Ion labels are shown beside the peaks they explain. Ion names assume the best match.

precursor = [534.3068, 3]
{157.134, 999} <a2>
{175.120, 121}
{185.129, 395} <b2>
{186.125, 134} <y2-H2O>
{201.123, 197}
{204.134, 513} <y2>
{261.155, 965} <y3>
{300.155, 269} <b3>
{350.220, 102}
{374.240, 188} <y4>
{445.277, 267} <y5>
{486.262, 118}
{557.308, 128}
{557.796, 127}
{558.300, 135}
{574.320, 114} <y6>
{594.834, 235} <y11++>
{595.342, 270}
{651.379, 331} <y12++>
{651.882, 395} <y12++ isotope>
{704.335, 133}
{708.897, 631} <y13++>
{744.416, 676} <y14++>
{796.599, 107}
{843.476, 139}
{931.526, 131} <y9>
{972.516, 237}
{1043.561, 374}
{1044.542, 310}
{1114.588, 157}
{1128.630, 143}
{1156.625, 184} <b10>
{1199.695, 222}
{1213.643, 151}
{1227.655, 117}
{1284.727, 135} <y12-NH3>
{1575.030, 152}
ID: LADLTRPFIEALGGK (almost certain)
Modified residues: none | Chemical formula: C73H121N19O21 | Monoisotopic mass: 1599.8984 Da | Precursor error: +0.1 ppm | Explained intensity: 66% | Cleavages seen: 10 of 14 | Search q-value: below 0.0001 | From protein: Glutamate--tRNA ligase (gltX, Q1LLF7) | Protein positions: 325-339 | Taxon: Cupriavidus metallidurans | Stretches of unproven order: T5-R6, P7-I9, G14-K15

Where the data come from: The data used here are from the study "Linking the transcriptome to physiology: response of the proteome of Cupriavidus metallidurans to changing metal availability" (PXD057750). The sample was sourced from Cupriavidus metallidurans CH34. Sample details: medium: Tris-buffered mineral salt medium with sodium gluconate. Protease: trypsin. Note that the data were acquired on Orbitrap Exploris 480 with HCD fragmentation.